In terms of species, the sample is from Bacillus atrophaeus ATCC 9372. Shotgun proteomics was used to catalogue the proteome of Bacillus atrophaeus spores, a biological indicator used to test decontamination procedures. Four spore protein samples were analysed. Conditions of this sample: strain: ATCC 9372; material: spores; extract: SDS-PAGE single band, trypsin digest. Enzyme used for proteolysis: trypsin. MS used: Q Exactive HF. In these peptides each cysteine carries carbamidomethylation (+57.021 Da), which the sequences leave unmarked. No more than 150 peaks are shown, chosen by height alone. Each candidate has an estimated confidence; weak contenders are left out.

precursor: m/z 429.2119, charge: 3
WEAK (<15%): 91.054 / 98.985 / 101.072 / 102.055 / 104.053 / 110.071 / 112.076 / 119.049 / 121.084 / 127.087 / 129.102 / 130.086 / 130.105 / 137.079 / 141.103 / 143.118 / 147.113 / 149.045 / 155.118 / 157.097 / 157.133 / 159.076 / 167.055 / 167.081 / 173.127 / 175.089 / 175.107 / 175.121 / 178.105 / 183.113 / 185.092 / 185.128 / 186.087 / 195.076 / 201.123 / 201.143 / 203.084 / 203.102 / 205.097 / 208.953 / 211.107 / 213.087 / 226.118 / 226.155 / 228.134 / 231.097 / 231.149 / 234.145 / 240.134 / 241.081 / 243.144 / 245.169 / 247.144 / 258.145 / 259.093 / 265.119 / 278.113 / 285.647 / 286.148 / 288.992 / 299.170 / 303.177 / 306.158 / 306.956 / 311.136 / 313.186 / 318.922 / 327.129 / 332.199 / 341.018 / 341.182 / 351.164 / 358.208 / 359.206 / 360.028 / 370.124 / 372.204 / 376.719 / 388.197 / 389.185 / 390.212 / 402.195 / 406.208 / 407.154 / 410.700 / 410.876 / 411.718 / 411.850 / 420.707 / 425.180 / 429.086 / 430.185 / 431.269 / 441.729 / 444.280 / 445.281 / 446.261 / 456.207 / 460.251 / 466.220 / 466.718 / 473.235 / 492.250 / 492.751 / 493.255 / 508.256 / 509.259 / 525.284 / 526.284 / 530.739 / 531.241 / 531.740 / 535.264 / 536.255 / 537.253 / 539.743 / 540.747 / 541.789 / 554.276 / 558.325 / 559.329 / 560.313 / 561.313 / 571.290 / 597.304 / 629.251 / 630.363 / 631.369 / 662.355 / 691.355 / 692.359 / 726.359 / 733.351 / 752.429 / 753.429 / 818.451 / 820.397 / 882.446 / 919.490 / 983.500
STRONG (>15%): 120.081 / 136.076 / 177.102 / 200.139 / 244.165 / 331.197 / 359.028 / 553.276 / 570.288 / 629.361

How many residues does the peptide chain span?
It contains 10 residues.

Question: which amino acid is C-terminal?
That is lysine (K).

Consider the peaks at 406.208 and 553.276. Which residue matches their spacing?
The gap is 147.068, which matches phenylalanine (F), residue mass 147.068.

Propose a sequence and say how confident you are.
* KNYFYPDNPK (prob. 0.99)

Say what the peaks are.
120.08 imm. F; 121.08 imm. F isotope; 129.10 y1-H2O; 130.09 y1-NH3; 130.11 y1-H2O isotope; 136.08 imm. Y; 137.08 imm. Y isotope; 147.11 y1; 226.12 b2-NH3; 226.16 y2-H2O; 243.14 b2; 244.17 y2; 245.17 y2 isotope; 285.65 y5^2+; 286.15 y5^2+ isotope; 327.13 internal PDN; 341.18 y3-NH3; 358.21 y3; 388.20 b3-H2O; 389.19 b3-NH3; 406.21 b3; 425.18 internal NYF; 456.21 y4-NH3; 473.24 y4; 525.28 a4; 526.28 a4 isotope; 535.26 b4-H2O; 536.26 b4-NH3; 553.28 b4; 554.28 b4 isotope; 570.29 y5; 571.29 y5 isotope; 733.35 y6
Probably co-isolated: NIANLPSK, 2+, precursor 428.75. Ions: 228.13 b2; 234.15 y2; 299.17 b3; 331.20 y3; 444.28 y4; 558.33 y5; 629.36 y6